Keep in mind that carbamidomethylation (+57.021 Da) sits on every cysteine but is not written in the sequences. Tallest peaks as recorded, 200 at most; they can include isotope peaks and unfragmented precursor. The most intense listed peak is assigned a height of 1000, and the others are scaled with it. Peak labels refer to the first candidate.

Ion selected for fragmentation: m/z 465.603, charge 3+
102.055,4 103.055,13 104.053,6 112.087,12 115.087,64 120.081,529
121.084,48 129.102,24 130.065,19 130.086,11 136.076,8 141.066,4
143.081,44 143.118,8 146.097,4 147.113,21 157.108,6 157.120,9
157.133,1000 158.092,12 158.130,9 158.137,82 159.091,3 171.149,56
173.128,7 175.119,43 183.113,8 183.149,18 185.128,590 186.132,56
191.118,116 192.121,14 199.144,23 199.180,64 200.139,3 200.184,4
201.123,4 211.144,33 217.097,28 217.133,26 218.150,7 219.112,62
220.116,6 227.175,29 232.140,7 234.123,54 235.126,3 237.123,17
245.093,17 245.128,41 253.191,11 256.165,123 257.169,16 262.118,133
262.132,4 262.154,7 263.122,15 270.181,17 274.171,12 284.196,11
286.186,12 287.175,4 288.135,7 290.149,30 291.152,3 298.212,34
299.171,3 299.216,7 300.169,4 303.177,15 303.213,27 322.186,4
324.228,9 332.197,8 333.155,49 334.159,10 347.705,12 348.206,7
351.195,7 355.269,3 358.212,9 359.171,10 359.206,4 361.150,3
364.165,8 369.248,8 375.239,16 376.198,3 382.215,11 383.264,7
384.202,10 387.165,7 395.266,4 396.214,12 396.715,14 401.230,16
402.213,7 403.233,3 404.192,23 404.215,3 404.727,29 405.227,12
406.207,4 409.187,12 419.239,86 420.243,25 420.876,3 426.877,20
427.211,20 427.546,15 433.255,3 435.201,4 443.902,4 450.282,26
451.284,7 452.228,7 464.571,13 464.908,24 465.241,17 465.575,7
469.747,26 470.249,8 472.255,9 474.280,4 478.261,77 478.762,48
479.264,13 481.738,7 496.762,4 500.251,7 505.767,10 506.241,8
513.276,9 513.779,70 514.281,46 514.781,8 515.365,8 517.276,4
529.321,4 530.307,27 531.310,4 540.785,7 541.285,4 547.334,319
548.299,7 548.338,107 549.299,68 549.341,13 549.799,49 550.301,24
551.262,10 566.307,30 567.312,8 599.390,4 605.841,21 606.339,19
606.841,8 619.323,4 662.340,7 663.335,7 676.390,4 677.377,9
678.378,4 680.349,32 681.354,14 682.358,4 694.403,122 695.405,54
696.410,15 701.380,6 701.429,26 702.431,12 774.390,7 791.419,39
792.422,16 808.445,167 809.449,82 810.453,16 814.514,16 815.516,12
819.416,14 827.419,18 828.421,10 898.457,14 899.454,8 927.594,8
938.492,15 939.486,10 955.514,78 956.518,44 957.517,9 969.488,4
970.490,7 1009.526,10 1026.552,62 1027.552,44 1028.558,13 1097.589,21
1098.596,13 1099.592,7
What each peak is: y_1 +K = 147.113, y_2 +R = 303.213, y_3 +F = 450.282, y_4 +P = 547.334, y_4++ = 274.171, y_5 +F = 694.403, y_5++ = 347.705, y_6 +N = 808.445, y_6++ = 404.727, y_7 +F = 955.514, y_7++ = 478.261, y_8 +A = 1026.552, y_8++ = 513.779, y_9 +A = 1097.589, y_9++ = 549.299, y_10++ +L = 605.841, b_2 +AL = 185.128, b_3 +L = 298.212, b_4 +A = 369.248, y_1-H2O = 129.102, y_1-NH3 = 130.086, y_2-NH3 = 286.186, y_3-NH3 = 433.255, y_3-NH3++ = 217.133, y_4-H2O = 529.321, y_4-NH3 = 530.307, y_5-NH3 = 677.377, y_6-NH3 = 791.419, y_6-NH3++ = 396.214, y_7-NH3 = 938.492, y_7-NH3++ = 469.747, y_8-NH3 = 1009.526, y_9-NH3++ = 540.785, a_2 = 157.133, int AA-CO = 115.087, int AA = 143.081, int AF-CO = 191.118, int LL-CO = 199.180, int AF = 219.112, int LL = 227.175, int FN-CO = 234.123, int FP = 245.128, int LAA = 256.165, int FN = 262.118, int AAF = 290.149, int AFN = 333.155, int NFP = 359.171, int PFR = 401.230, int LAAF = 403.233, int AAFN = 404.192, int FNF = 409.187, int FNFP = 506.241, int FPFR = 548.299, immonium R-NH3 = 112.087, immonium F = 120.081, immonium F 13C = 121.084, a_2 13C = 158.137, b_2 13C = 186.132, int AF-CO 13C = 192.121, int LL-CO 13C = 200.184, int AF 13C = 220.116, int FN-CO 13C = 235.126, int LAA 13C = 257.169, int FN 13C = 263.122, int AAF 13C = 291.152, b_3 13C = 299.216, int AFN 13C = 334.159, y_5++ 13C = 348.206, y_6++ 13C = 405.227, y_3 13C = 451.284, y_7-NH3++ 13C = 470.249, y_7++ 13C = 478.762, y_7++ 13C2 = 479.264, y_8++ 13C = 514.281, y_8++ 13C2 = 514.781, y_4-NH3 13C = 531.310, y_9-NH3++ 13C = 541.285, y_4 13C = 548.338, y_4 13C2 = 549.341, y_9++ 13C = 549.799, y_9++ 13C2 = 550.301, y_10++ 13C = 606.339, y_10++ 13C2 = 606.841, y_5-NH3 13C = 678.378, y_5 13C = 695.405, y_5 13C2 = 696.410, y_6-NH3 13C = 792.422, y_6 13C = 809.449, y_6 13C2 = 810.453, y_7 13C = 956.518, y_7 13C2 = 957.517, y_8 13C = 1027.552, y_8 13C2 = 1028.558, y_9 13C = 1098.596, y_9 13C2 = 1099.592
Best candidate: ALLAAFNFPFRK
Certainty: 99%
Other possibilities: none
Modifications: none
Formula: C69H103N17O14
Monoisotopic mass: 1393.7870 Da
Intensity explained: 82%
Bonds covered: 10 of 11
Precursor neutral mass: 1393.787 Da
Stretches of unproven order: A1-L2

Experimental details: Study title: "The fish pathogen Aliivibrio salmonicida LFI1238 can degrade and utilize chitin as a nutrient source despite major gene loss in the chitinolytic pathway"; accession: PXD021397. The sample derives from Aliivibrio salmonicida LFI1238. Recorded for this sample: strain: LFI1238; medium: minimal medium with 1% beta-chitin as sole carbon source; time: mid-exponential phase. Cleavage enzyme: trypsin. Fragmentation was carried out by HCD, with Q Exactive as the instrument.